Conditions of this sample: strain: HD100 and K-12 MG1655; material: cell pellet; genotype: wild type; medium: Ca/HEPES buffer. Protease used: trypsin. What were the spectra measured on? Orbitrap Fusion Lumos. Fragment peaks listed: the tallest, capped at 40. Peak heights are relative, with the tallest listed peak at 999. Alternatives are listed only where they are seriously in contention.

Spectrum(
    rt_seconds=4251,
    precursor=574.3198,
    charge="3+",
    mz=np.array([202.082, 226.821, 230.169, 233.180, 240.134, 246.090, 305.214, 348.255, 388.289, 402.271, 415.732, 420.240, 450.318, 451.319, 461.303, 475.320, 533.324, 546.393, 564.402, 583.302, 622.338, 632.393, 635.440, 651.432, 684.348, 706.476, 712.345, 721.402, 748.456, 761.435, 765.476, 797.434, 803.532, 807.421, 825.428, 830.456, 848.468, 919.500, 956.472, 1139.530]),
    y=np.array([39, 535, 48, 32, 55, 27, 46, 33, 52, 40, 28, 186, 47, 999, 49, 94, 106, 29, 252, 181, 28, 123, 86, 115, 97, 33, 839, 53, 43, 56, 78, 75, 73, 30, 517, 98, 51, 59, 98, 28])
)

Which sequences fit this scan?
#1 (+304.21)-DYELMNSIK(+304.21) (0.99)

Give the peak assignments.
internal NS (202.082), internal MN (246.090), tag ion (305.214), b1 (420.240), y1 (451.319), y2-H2O (546.393), y2 (564.402), b2 (583.302), y3 (651.432), a3 (684.348), b3 (712.345), y4-NH3 (748.456), y4 (765.476), a4 (797.434), b4-H2O (807.421), b4 (825.428), b5 (956.472), b7-H2O (1139.530)
Another precursor seems to contribute: (+304.21)-DLVESAPAALK(+304.21) [z=3] - b2 (533.324), b3 (632.393), y3 (635.440), y4 (706.476), b4 (761.435), y5 (803.532), b5 (848.468), b6 (919.500)